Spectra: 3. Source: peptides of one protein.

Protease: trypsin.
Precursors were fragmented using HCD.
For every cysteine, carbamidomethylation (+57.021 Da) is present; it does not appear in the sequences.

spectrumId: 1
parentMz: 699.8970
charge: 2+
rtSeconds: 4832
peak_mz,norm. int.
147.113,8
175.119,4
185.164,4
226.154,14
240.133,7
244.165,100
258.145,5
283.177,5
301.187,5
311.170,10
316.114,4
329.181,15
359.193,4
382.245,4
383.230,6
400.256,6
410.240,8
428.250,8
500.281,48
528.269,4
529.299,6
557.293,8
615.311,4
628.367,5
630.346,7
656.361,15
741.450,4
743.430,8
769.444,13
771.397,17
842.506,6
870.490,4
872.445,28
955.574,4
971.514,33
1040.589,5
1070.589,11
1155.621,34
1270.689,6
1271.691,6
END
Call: KGEELVITGIDPK [98%]
Matched peaks:
y1: 147.113
y2-H2O: 226.154
y2: 244.165
int GEE: 316.114
y3: 359.193
y5: 529.299
b5: 557.293
y6: 630.346
b6: 656.361
a7: 741.450
y7: 743.430
b7: 769.444
y8: 842.506
b8: 870.490
y9: 955.574
b10: 1040.589
b11: 1155.621
y12: 1270.689
y12 13C: 1271.691
Another precursor seems to contribute: VGTAVVTGVDPVER [z=2] - y1 175.119, b3 258.145, b4 329.181, b5 428.250, y4 500.281, y5 615.311, b7 628.367, y7 771.397, y8 872.445, y9 971.514, y10 1070.589

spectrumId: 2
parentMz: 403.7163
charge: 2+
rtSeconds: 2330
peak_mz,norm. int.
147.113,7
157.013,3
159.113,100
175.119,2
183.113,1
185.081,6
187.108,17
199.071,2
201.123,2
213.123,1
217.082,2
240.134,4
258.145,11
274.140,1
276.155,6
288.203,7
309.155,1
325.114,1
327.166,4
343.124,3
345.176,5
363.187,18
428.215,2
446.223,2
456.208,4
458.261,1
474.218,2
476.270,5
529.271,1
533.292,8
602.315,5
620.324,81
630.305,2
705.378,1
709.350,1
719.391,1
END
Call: SVSGLSEK [99%]
Matched peaks:
y1: 147.113
a2: 159.113
int LS-H2O: 183.113
b2: 187.108
int SE-H2O: 199.071
int LS: 201.123
int SE: 217.082
y2-H2O: 258.145
b3: 274.140
y2: 276.155
y3-H2O: 345.176
y3: 363.187
y4-H2O: 458.261
y4: 476.270
y5: 533.292
y6-H2O: 602.315
y6: 620.324
y7: 719.391

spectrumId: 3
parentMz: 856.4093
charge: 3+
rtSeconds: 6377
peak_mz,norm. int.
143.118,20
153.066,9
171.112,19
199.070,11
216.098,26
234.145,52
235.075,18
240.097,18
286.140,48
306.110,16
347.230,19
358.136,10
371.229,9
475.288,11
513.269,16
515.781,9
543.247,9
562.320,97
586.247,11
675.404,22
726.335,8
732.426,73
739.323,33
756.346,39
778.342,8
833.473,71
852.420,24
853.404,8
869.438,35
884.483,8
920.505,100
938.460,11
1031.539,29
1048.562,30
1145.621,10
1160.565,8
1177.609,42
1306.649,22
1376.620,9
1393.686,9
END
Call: VADLNNEISM[+15.9949]ASEEQSTGISQISK [99%]
Matched peaks:
a2: 143.118
b2: 171.112
int QS: 216.098
y2: 234.145
int SM[+15.9949]: 235.075
b3: 286.140
int SM[+15.9949]A: 306.110
y3: 347.230
int NNE: 358.136
y4: 475.288
b5: 513.269
y10-H2O++: 515.781
y5: 562.320
y6: 675.404
y7: 732.426
b7-NH3: 739.323
b7: 756.346
y8: 833.473
b8: 869.438
y9: 920.505
b9-H2O: 938.460
y10-NH3: 1031.539
y10: 1048.562
y11: 1177.609
y12: 1306.649
y13: 1393.686

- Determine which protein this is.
  McpB (mcpB, Q6URI6, Bdellovibrio bacteriovorus).

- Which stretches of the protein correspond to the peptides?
  KGEELVITGIDPK (274-286), SVSGLSEK (361-368), VADLNNEISMASEEQSTGISQISK (551-574).

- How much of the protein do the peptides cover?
  Out of 649 residues, 45; that is 7%.